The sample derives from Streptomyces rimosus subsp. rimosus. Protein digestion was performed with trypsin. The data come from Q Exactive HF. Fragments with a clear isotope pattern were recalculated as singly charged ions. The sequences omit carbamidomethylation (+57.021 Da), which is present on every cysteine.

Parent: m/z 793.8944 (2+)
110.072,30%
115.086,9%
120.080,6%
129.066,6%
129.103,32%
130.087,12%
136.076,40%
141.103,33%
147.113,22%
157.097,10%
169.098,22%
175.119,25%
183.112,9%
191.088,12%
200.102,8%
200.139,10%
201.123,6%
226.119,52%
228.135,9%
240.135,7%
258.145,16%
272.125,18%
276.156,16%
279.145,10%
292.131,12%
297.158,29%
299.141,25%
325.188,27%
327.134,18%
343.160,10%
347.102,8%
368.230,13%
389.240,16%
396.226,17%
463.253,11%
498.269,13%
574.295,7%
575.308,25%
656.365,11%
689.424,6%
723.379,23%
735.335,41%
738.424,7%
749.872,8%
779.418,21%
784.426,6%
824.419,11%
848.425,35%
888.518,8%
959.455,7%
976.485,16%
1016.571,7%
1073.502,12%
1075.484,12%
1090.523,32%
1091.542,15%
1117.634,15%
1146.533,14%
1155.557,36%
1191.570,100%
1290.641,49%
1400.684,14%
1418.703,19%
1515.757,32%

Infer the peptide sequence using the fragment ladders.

The neutral mass is 1585.774 Da for the 2+ precursor at m/z 793.8944.

From the C-terminus, the y series, with water plus one proton (19.018) as its origin:
y1 147.113: +128.095 = K
y2 276.156: +129.043 = E
y3 389.240: +113.084 = L/I
y ion 575.308: +186.068 = a gap consistent with W, or A + D, or E + G
y ion 735.335: +160.027 = C(+57.02)
y ion 848.425: +113.090 = L/I
y ion 976.485: +128.060 = Q
y ion 1090.523: +114.038 = N
y ion 1191.570: +101.047 = T
y ion 1290.641: +99.071 = V
y ion 1418.703: +128.062 = Q
y ion 1515.757: +97.054 = P
Last y ion to whole peptide (MH+): 71.02 = A

b series, reading in from the N-terminus, initial value a proton (1.007):
b2 169.098: +168.091 = a gap consistent with A + P
b3 297.158: +128.060 = Q
b4 396.226: +99.068 = V

Partial sequence: APQVTNQLC[186.068]LEK. Each L may be isoleucine.

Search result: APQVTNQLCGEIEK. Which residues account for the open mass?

The gap of 186.068 is GE, calculated 186.064.
Calculated mass 1585.777 Da; observed 1585.774 Da.

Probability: 99%
Assignments: {"129.103": "y1-H2O", "130.087": "y1-NH3", "141.103": "a2", "147.113": "y1", "169.098": "b2", "183.112": "int VT-H2O", "200.139": "int QV-CO", "201.123": "int VT", "226.119": "int PQ", "228.135": "int QV", "258.145": "y2-H2O", "276.156": "y2", "279.145": "b3-H2O", "297.158": "b3", "325.188": "int PQV", "347.102": "int CGE", "368.230": "a4", "389.240": "y3", "396.226": "b4", "575.308": "y5", "735.335": "y6", "749.872": "y13-NH3 2+", "848.425": "y7", "959.455": "y8-NH3", "976.485": "y8", "1073.502": "y9-NH3", "1090.523": "y9", "1191.570": "y10", "1290.641": "y11", "1400.684": "y12-H2O", "1418.703": "y12", "1515.757": "y13"}